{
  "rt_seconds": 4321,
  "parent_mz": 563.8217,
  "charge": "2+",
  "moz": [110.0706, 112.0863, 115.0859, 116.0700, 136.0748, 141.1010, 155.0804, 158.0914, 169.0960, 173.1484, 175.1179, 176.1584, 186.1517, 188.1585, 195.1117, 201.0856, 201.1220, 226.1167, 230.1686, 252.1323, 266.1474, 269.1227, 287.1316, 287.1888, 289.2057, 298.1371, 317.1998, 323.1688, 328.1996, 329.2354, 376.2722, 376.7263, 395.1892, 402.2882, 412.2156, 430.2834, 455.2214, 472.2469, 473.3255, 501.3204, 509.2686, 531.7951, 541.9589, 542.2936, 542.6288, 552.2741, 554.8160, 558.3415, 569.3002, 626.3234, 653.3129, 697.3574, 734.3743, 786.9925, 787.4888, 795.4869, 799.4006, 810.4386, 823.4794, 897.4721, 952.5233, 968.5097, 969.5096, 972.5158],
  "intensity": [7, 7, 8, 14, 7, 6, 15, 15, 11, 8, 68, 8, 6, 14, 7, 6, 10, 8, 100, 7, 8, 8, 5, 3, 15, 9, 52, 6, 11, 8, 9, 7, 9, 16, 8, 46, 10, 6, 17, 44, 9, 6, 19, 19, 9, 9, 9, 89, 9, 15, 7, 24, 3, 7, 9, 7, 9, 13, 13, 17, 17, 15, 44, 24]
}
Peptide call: [TMT6plex]-SLAGPPAER, probability 0.99
Modified residues: a TMT 6/10/11-plex tag on the N-terminus; Monoisotopic mass: 1125.6345 Da; Error: -5.0 ppm; Protein match: Latent-transforming growth factor beta-binding protein 1 (Ltbp1, Q00918); Organism: Rattus norvegicus; Neutral mass: 1125.629 Da
Interpreted peaks:
  175.1179 y(1)+
  472.2469 y(4)+
  569.3002 y(5)+
  626.3234 y(6)+
  697.3574 y(7)+
  810.4386 y(8)+
  317.1998 b(1)+
  430.2834 b(2)+
  501.3204 b(3)+
  558.3415 b(4)+
  823.4794 b(7)+
  952.5233 b(8)+
  158.0914 y(1)-NH3+
  287.1316 y(2)-NH3+
  455.2214 y(4)-NH3+
  552.2741 y(5)-NH3+
  289.2057 a(1)+
  402.2882 a(2)+
  473.3255 a(3)+
  795.4869 a(7)+
  554.8160 prec-H2O++
  141.1010 internal PA-CO
  155.0804 internal GP
  169.0960 internal PA
  195.1117 internal PP
  201.0856 internal AE
  226.1167 internal AGP
  252.1323 internal GPP
  266.1474 internal PPA
  298.1371 internal PAE
  323.1688 internal AGPP
  395.1892 internal PPAE
  112.0863 immonium R-NH3
  230.1686 intact tag

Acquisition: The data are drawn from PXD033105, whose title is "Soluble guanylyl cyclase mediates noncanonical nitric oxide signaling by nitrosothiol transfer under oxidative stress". The study's record names Mus musculus and Rattus norvegicus. Enzymatic digestion was performed using trypsin. Data acquired on Q Exactive HF.